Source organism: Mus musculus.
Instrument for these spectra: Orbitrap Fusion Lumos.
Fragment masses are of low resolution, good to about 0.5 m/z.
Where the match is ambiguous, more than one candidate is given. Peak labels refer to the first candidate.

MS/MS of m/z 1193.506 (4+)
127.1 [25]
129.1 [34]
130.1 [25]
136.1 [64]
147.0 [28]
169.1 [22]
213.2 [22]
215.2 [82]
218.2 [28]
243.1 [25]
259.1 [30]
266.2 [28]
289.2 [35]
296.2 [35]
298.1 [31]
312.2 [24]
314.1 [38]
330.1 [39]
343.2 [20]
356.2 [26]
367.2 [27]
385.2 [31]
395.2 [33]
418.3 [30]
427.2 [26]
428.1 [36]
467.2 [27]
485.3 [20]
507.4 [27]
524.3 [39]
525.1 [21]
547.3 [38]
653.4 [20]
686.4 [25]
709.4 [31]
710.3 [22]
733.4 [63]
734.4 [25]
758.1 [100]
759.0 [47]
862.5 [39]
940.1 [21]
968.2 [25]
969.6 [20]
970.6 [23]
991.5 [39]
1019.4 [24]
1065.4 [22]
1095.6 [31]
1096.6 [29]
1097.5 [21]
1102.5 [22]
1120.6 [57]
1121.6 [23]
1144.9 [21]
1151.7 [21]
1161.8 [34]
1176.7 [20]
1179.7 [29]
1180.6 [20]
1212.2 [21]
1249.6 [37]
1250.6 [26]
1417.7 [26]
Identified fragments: {"y(2)": 218.2, "y(3)": 289.2, "y(4)": 418.3, "y(5)": 547.3, "y(7)": 733.4, "y(8)": 862.5, "y(9)": 991.5, "y(10)": 1120.6, "y(11)": 1249.6, "y(13)": 1417.7, "y(13)++": 709.4, "y(14)++": 758.1, "b(2)": 243.1, "b(4)": 385.2, "b(9)": 969.6, "b(9)++": 485.3, "b(11)": 1179.7, "y(1)-H2O": 129.1, "y(10)-H2O": 1102.5, "b(3)-H2O": 296.2, "a(2)": 215.2, "a(11)": 1151.7, "b(4)-H2O or y(7)++": 367.2, "b(21)-H2O++ or b(11)-H2O": 1161.8, "y(7) M+1": 734.4, "y(10) M+1": 1121.6, "b(11) M+1": 1180.6, "y(11) M+1": 1250.6}
Proposed peptide: EIAALEGERPLPVEVEKNST[Phospho]PS[Phospho]EPDS[Phospho]GQGPPAEEEEGEEEAAK
P(correct): 45%
Not ruled out: EIAALEGERPLPVEVEKNS[Phospho]T[Phospho]PSEPDS[Phospho]GQGPPAEEEEGEEEAAK [20%]; EIAALEGERPLPVEVEKNS[Phospho]TPS[Phospho]EPDS[Phospho]GQGPPAEEEEGEEEAAK [15%]; EIAALEGERPLPVEVEKNS[Phospho]T[Phospho]PS[Phospho]EPDSGQGPPAEEEEGEEEAAK [10%]
From protein: Hepatoma-derived growth factor (Hdgf, P51859)
Protein's organism: Mus musculus